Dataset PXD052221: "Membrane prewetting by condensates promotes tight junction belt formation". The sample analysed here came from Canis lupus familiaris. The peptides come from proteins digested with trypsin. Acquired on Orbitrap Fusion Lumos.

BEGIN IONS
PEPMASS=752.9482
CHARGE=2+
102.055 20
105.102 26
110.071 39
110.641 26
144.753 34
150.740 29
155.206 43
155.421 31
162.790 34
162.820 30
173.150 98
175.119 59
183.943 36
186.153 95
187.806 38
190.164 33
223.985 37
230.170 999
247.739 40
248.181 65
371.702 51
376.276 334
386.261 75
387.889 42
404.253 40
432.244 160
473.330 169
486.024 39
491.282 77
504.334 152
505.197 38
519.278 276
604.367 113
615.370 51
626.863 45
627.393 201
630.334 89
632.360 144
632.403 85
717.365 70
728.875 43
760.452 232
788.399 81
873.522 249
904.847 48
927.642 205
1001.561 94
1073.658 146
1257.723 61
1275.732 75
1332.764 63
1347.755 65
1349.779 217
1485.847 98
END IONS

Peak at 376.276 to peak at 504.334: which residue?
With a residue mass of 128.059, glutamine (Q) matches the gap of 128.058.

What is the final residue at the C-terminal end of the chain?
Lysine, written K.

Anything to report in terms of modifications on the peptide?
Yes. Reportable: a TMT 6/10/11-plex tag on the N-terminus, oxidation on W1 and a TMT 6/10/11-plex tag on K8.

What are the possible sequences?
(+229.16)-W(+15.99)SLLQQQK(+229.16)
Est. probability: 90%

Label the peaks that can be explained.
cleaved tag = 230.17; y(1) = 376.28; a(1) = 404.25; b(1) = 432.24; a(2) = 491.28; y(2) = 504.33; b(2) = 519.28; a(3) = 604.37; y(3)-17 = 615.37; b(3) = 632.36; y(4) = 760.45; b(6) = 1001.56; y(7) = 1073.66

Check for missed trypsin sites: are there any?
No.